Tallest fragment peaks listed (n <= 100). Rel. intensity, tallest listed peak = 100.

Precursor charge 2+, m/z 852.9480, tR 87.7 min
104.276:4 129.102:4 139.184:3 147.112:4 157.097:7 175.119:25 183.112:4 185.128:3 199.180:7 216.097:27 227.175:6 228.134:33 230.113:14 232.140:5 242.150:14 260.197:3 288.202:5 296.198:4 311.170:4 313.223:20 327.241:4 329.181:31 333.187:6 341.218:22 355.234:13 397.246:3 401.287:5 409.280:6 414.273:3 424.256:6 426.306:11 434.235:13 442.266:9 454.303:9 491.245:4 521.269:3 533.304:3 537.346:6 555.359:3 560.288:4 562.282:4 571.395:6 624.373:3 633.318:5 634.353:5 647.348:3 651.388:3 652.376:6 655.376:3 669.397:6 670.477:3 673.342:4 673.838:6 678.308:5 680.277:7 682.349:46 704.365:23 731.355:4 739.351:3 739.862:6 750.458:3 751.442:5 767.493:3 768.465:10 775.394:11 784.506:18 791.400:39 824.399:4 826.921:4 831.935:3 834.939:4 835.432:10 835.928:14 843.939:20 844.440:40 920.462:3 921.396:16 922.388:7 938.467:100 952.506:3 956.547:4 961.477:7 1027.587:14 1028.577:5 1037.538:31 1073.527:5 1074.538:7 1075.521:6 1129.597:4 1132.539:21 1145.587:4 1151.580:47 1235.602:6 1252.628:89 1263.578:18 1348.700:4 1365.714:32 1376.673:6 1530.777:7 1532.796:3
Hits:
#1 LLDQGEAGDNVGLLLR + a sodium ion in place of a proton (+21.982 Da) (site open) - 0.90
Precursor neutral mass: 1703.881 Da
Matched peaks: 175.12: y1, 199.18: a2, 227.18: b2, 288.20: y2, 401.29: y3, 571.40: y5, 673.34: y13-H2O²⁺, 673.84: y13-NH3²⁺, 678.31: b6, 682.35: y13²⁺, 731.36: y14-NH3²⁺, 739.86: y14²⁺, 784.51: y7, 843.94: precursor-H2O²⁺, 844.44: precursor-NH3²⁺, 921.40: b9, 956.55: y9, 1027.59: y10, 1530.78: b15

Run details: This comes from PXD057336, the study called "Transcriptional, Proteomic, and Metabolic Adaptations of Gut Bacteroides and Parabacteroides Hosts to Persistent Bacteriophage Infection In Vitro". Cleavage enzyme: trypsin. Fragmentation: HCD; instrument: Orbitrap Exploris 480.